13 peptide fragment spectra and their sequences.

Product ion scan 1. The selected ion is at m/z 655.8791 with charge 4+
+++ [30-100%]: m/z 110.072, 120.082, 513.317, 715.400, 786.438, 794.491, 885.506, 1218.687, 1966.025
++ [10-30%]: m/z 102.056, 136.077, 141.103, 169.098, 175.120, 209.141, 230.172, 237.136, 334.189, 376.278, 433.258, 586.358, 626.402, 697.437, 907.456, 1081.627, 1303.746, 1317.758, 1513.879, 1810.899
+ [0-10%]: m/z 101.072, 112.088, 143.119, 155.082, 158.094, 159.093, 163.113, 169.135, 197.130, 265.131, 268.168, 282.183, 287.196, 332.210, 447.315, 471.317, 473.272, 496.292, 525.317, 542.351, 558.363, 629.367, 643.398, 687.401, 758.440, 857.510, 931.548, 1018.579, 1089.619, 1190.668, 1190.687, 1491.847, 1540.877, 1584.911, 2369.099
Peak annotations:
175.120  y1
513.317  y5
626.402  y6
697.437  y7
794.491  y8
931.548  y9
1018.579  y10
1089.619  y11
1190.668  y12
1303.746  y13
473.272  b2
586.358  b3
715.400  b4
786.438  b5
885.506  b6
1081.627  b8
1218.687  b9
1317.758  b10
158.094  y1-NH3
496.292  y5-NH3
1513.879  b12-H2O
1584.911  b13-H2O
558.363  a3
687.401  a4
758.440  a5
857.510  a6
1190.687  a9
141.103  PA-CO internal
155.082  PG internal
169.098  PA internal
169.135  VP-CO internal
197.130  VP internal
209.141  VH-CO internal
237.136  VH internal
268.168  AVP internal
282.183  PAL internal
334.189  PVH internal
433.258  VPVH internal
102.056  imm. E
110.072  imm. H
112.088  imm. R-NH3
159.093  imm. W
230.172  intact tag
Candidate: (tmt)-GWLEAVPVHVITASHPALPGLAR, almost certain

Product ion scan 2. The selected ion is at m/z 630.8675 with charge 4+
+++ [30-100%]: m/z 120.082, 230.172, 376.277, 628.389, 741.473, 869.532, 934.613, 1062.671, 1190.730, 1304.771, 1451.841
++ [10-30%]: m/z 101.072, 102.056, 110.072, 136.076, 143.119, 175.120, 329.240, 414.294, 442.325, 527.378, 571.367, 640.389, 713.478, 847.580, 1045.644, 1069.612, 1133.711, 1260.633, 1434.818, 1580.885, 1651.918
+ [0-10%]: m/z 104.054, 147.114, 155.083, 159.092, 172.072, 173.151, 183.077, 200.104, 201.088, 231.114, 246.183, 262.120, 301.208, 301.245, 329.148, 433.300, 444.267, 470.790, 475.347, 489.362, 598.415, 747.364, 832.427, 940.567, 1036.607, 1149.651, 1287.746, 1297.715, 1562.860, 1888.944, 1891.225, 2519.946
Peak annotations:
376.277  y1
847.580  y4
934.613  y5
1062.671  y6
1133.711  y7
1190.730  y8
1304.771  y9
1451.841  y10
1580.885  y11
1651.918  y12
329.240  b1
442.325  b2
571.367  b3
628.389  b4
741.473  b5
869.532  b6
940.567  b7
1069.612  b8
1045.644  y6-NH3
1287.746  y9-NH3
1434.818  y10-NH3
301.245  a1
713.478  a5
172.072  NG internal
183.077  AE-H2O internal
200.104  QA internal
201.088  AE internal
262.120  FN internal
329.148  QAE internal
101.072  imm. Q
102.056  imm. E
120.082  imm. F
230.172  intact tag
Candidate: (tmt)-VLEGIQAEFNGAQSGGK(tmt)K(tmt), almost certain

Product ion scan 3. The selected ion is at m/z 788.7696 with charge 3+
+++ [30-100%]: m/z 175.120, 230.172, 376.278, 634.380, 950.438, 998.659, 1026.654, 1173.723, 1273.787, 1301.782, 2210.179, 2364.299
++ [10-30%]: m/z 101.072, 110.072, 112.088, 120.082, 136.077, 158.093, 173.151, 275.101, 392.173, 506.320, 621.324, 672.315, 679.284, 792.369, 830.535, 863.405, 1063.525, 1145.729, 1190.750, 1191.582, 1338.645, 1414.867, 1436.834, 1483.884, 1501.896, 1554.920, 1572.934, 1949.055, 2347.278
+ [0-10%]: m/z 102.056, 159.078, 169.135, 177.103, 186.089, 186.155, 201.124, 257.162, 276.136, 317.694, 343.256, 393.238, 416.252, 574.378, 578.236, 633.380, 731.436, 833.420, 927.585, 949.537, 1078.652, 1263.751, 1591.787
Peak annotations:
175.120  y1
392.173  y3
578.236  y5
679.284  y6
792.369  y7
863.405  y8
950.438  y9
1063.525  y10
1191.582  y11
1338.645  y12
1591.787  y15
1949.055  y16
416.252  b1
830.535  b3
927.585  b4
1026.654  b5
1173.723  b6
1301.782  b7
1414.867  b8
1501.896  b9
1572.934  b10
158.093  y1-NH3
1483.884  b9-H2O
1554.920  b10-H2O
998.659  a5
1145.729  a6
1273.787  a7
2364.299  p
159.078  SA internal
201.124  IS internal
276.136  FQ internal
101.072  imm. Q
102.056  imm. E
112.088  imm. R-NH3
120.082  imm. F
230.172  intact tag
Candidate: (tmt)-WK(tmt)GPVFQISALTGEGC(cam)R, almost certain

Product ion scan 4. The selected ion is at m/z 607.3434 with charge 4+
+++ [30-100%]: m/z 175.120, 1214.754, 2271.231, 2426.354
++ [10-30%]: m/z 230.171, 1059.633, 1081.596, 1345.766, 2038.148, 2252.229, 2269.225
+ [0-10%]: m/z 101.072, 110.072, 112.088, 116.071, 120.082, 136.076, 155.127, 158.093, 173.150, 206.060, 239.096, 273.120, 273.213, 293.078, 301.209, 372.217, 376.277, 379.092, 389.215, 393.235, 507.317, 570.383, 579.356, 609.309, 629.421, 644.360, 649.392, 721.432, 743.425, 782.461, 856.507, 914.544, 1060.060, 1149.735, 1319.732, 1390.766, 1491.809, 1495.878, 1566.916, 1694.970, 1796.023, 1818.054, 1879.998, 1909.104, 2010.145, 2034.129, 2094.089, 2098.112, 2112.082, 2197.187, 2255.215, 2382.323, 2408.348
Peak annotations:
175.120  y1
389.215  y3
1345.766  y10
1818.054  y12
2034.129  y14
393.235  b1
609.309  b3
1081.596  b5
1495.878  b7
1566.916  b8
1694.970  b9
1796.023  b10
1909.104  b11
2038.148  b12
2252.229  b14
158.093  y1-NH3
273.120  y2-NH3
2010.145  a12
2426.354  p
101.072  imm. Q
112.088  imm. R-NH3
136.076  imm. Y
230.171  intact tag
Candidate: (tmt)-YTDK(tmt)DGK(tmt)AQTLEVDR, almost certain

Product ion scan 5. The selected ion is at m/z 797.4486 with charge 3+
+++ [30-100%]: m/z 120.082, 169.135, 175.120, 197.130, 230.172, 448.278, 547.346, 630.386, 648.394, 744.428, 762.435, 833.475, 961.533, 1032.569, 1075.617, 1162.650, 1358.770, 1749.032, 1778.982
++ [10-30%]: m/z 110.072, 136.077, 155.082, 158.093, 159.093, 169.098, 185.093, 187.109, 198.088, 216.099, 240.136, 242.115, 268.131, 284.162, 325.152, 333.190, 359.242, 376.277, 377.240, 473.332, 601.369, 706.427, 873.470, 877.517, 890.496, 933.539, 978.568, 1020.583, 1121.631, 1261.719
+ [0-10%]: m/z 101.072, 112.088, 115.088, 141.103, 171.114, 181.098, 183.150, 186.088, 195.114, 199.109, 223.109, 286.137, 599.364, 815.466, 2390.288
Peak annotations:
175.120  y1
359.242  y3
601.369  y5
877.517  y7
978.568  y8
1075.617  y9
1162.650  y10
1261.719  y11
1358.770  y12
377.240  b1
448.278  b2
547.346  b3
648.394  b4
762.435  b5
833.475  b6
890.496  b7
961.533  b8
1032.569  b9
158.093  y1-NH3
630.386  b4-H2O
744.428  b5-H2O
815.466  b6-H2O
873.470  b7-NH3
933.539  a8
141.103  AP-CO internal
169.098  AP internal
169.135  PV-CO internal
171.114  AV internal
181.098  PT-H2O internal
185.093  SP internal
186.088  NA internal
187.109  VS internal
197.130  PV internal
198.088  TN-H2O internal
199.109  PT internal
216.099  TN internal
240.136  AAP internal
284.162  PVS internal
112.088  imm. R-NH3
120.082  imm. F
136.077  imm. Y
230.172  intact tag
Candidate: (tmt)-FAVTNAGAAPVSPTLYLELAR, almost certain

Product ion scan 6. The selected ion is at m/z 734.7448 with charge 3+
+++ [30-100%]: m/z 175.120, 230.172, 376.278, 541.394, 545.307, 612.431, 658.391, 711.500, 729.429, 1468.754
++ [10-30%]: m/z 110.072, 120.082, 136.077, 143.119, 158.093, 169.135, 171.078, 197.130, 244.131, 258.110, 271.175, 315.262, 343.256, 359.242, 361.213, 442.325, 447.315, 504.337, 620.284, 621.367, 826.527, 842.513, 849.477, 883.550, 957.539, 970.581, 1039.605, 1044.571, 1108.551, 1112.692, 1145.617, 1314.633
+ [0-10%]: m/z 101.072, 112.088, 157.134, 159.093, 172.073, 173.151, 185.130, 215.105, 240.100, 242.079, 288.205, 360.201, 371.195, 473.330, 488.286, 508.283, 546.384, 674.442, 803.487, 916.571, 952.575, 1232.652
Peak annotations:
175.120  y1
288.205  y2
359.242  y3
488.286  y4
545.307  y5
658.391  y6
729.429  y7
842.513  y8
957.539  y9
1044.571  y10
1145.617  y11
1232.652  y12
343.256  b1
442.325  b2
541.394  b3
612.431  b4
711.500  b5
826.527  b6
883.550  b7
970.581  b8
158.093  y1-NH3
271.175  y2-NH3
952.575  b8-H2O
1039.605  b9-H2O
315.262  a1
157.134  LA-CO internal
185.130  LA internal
215.105  VD internal
240.100  GEA-H2O internal
258.110  GEA internal
371.195  ALGE internal
112.088  imm. R-NH3
230.172  intact tag
Candidate: (tmt)-IVVAVDGSSTSDLALGEAIR, almost certain

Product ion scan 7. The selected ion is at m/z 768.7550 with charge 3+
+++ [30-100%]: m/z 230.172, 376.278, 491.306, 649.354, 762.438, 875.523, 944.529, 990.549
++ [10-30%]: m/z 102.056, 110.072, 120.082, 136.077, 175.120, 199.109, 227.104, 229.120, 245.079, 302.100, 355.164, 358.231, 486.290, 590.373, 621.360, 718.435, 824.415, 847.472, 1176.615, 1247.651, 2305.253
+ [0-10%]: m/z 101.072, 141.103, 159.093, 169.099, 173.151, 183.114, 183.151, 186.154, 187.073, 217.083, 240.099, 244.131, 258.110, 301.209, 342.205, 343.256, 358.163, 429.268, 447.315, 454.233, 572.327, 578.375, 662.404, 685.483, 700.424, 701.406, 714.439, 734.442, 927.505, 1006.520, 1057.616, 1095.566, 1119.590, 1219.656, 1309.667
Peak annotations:
376.278  y1
491.306  y2
590.373  y3
718.435  y4
847.472  y5
944.529  y6
1057.616  y7
358.231  b1
429.268  b2
486.290  b3
649.354  b4
762.438  b5
875.523  b6
990.549  b7
1119.590  b8
1176.615  b9
1247.651  b10
700.424  y4-H2O
701.406  y4-NH3
927.505  y6-NH3
621.360  a4
734.442  a5
1219.656  a10
187.073  EG internal
199.109  PE-CO internal
217.083  DE-CO internal
227.104  PE internal
229.120  LD internal
240.099  EQ-H2O internal
245.079  DE internal
258.110  EQ internal
302.100  DEG internal
342.205  LLD internal
355.164  PEQ internal
358.163  LDE internal
454.233  PEQV internal
101.072  imm. Q
102.056  imm. E
136.077  imm. Y
230.172  intact tag
Candidate: (tmt)-QAGYLLDEGALPEQVDK(tmt), almost certain

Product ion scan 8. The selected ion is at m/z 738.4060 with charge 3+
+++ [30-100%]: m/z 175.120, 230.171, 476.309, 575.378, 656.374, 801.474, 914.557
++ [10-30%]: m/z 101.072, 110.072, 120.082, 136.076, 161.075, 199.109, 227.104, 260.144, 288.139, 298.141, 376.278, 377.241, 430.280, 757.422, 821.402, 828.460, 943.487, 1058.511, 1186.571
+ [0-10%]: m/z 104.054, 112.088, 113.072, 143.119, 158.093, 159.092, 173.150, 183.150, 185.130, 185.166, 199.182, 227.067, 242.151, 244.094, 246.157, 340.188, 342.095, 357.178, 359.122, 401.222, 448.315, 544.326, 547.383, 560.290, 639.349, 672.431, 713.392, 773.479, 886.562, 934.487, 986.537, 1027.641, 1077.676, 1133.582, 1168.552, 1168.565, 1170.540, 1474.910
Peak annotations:
175.120  y1
246.157  y2
430.280  y4
656.374  y6
757.422  y7
828.460  y8
943.487  y9
1058.511  y10
1186.571  y11
377.241  b1
476.309  b2
575.378  b3
672.431  b4
801.474  b5
914.557  b6
1027.641  b7
158.093  y1-NH3
639.349  y6-NH3
1168.565  y11-H2O
448.315  a2
547.383  a3
773.479  a5
886.562  a6
185.130  AL internal
199.109  TP internal
227.104  PE internal
242.151  LQ internal
244.094  QD internal
298.141  PEA internal
340.188  PEL internal
357.178  LQD internal
359.122  QDD internal
101.072  imm. Q
112.088  imm. R-NH3
120.082  imm. F
230.171  intact tag
Candidate: (tmt)-FVVPELLQDDATPEALAR, almost certain

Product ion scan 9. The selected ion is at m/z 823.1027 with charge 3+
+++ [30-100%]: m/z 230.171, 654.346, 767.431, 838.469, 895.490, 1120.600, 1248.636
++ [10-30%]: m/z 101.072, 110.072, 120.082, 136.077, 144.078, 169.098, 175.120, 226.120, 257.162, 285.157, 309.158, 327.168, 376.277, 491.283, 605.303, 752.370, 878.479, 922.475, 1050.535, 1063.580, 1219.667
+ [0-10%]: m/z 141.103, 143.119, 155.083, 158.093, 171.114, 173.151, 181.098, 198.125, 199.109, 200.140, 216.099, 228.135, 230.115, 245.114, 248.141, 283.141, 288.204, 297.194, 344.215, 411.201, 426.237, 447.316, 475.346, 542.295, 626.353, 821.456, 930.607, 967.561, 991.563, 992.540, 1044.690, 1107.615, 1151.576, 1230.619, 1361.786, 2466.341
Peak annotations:
175.120  y1
605.303  y5
752.370  y6
922.475  y8
1050.535  y9
1151.576  y10
1248.636  y11
344.215  b1
491.283  b2
654.346  b3
767.431  b4
838.469  b5
895.490  b6
992.540  b7
1063.580  b8
1120.600  b9
1219.667  b10
158.093  y1-NH3
1230.619  y11-H2O
626.353  a3
141.103  PA-CO internal
143.119  VA-CO internal
155.083  GP internal
169.098  PA internal
171.114  VA internal
181.098  PT-H2O internal
199.109  PT internal
200.140  QV-CO internal
216.099  SQ internal
226.120  AGP internal
228.135  QV internal
230.115  TQ internal
283.141  GPAG internal
309.158  PTQ-H2O internal
327.168  PTQ internal
426.237  VPTQ internal
101.072  imm. Q
120.082  imm. F
136.077  imm. Y
230.171  intact tag
Candidate: (tmt)-NFYLAGPAGVPTQVAFSQNTR, almost certain

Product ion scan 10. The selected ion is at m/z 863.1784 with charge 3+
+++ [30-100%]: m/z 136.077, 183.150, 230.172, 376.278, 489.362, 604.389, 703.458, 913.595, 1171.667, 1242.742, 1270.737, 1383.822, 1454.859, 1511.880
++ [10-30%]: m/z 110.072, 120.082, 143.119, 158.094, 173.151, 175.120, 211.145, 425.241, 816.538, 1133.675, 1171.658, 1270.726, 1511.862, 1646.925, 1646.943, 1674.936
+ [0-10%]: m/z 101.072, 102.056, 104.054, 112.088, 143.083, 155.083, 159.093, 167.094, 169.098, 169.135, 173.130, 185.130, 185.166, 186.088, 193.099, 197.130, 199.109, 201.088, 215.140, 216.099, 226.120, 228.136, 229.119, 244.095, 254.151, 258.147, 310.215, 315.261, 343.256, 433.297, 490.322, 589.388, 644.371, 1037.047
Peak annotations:
376.278  y1
489.362  y2
604.389  y3
703.458  y4
816.538  y5
913.595  y6
1133.675  y8
1171.667  b9
1270.737  b10
1383.822  b11
1454.859  b12
1511.880  b13
1674.936  b14
1242.742  a10
1646.943  a14
183.150  PI-CO internal
185.130  LA internal
197.130  TL-H2O internal
211.145  PI internal
215.140  TL internal
216.099  QS internal
229.119  DI internal
310.215  PIV internal
425.241  PIVD internal
101.072  imm. Q
102.056  imm. E
112.088  imm. R-NH3
136.077  imm. Y
230.172  intact tag
Candidate: (tmt)-GIRETLQSGVLAGYPIVDIK(tmt), almost certain

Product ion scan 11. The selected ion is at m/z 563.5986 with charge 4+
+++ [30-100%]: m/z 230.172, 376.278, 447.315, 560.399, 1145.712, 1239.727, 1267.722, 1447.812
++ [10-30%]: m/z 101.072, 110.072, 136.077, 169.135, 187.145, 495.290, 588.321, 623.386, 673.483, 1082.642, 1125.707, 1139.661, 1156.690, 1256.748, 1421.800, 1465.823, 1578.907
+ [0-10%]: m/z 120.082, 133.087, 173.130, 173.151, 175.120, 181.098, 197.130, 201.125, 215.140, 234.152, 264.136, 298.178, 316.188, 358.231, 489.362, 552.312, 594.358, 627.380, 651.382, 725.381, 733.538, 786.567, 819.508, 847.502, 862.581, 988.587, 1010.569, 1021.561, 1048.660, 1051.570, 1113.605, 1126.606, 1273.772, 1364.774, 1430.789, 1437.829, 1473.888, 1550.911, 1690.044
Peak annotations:
376.278  y1
447.315  y2
560.399  y3
673.483  y4
786.567  y5
627.380  y13(3+)
588.321  b4
725.381  b5
1082.642  b6
1139.661  b7
1267.722  b8
1364.774  b9
1465.823  b10
1578.907  b11
1447.812  b10-H2O
1239.727  a8
1437.829  a10
1550.911  a11
187.145  TL-CO internal
197.130  TL-H2O internal
215.140  TL internal
101.072  imm. Q
110.072  imm. H
230.172  intact tag
Candidate: (tmt)-AASEHK(tmt)GQPTLILAK(tmt), almost certain

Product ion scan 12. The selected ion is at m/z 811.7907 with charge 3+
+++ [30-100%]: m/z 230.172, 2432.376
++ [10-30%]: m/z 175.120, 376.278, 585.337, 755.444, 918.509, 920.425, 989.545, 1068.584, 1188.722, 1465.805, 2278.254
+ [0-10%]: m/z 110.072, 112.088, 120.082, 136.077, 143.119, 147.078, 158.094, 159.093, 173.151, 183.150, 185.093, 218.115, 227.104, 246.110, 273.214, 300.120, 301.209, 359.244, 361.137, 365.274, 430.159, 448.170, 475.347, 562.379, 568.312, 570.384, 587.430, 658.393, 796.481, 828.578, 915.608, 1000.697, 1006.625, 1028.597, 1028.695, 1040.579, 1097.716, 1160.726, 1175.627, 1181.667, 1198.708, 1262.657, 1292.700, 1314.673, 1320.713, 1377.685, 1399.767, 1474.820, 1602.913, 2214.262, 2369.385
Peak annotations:
175.120  y1
658.393  y6
587.430  b1
828.578  b4
915.608  b5
1028.695  b6
1188.722  b7
158.094  y1-NH3
1068.584  y12-CH4SO
1181.667  y13-CH4SO
1000.697  a6
1160.726  a7
112.088  imm. R-NH3
230.172  intact tag
Candidate: (tmt)-K(tmt)GLASLC(cam)IGGGM(ox)GVALAVER, highly likely

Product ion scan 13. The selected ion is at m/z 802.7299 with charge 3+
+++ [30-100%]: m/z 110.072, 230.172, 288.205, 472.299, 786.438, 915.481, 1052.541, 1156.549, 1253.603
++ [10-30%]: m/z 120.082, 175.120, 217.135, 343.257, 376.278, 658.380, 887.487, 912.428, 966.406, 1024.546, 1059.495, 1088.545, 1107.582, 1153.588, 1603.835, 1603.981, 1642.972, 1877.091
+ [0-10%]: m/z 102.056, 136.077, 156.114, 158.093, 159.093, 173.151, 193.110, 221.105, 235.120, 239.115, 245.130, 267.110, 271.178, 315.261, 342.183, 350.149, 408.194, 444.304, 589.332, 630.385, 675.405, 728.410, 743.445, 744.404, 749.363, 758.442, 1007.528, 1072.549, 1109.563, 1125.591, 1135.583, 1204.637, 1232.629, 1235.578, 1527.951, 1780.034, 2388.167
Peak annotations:
175.120  y1
288.205  y2
589.332  y5
749.363  y6
912.428  y7
1059.495  y8
1156.549  y9
1253.603  y10
343.257  b1
472.299  b2
658.380  b3
786.438  b4
915.481  b5
1052.541  b6
1153.588  b7
158.093  y1-NH3
271.178  y2-NH3
1135.583  b7-H2O
1232.629  b8-H2O
315.261  a1
444.304  a2
630.385  a3
758.442  a4
887.487  a5
1024.546  a6
1125.591  a7
217.135  PF-CO internal
221.105  HT-H2O internal
239.115  HT internal
245.130  PF internal
267.110  EH internal
342.183  PPF internal
408.194  PFY internal
102.056  imm. E
110.072  imm. H
120.082  imm. F
136.077  imm. Y
159.093  imm. W
230.172  intact tag
Candidate: (tmt)-LEWQEHTPPFYC(cam)SVDLR, almost certain

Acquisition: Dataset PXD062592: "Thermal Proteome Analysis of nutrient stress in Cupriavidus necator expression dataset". Sample source (organism): Cupriavidus necator H16. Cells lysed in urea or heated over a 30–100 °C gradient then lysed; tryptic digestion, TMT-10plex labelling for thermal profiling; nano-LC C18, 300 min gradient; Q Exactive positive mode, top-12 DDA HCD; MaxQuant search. Enzymatic digestion was performed using trypsin. MS/MS acquired on Q Exactive. The software merged each recognised isotope cluster into one peak at charge 1.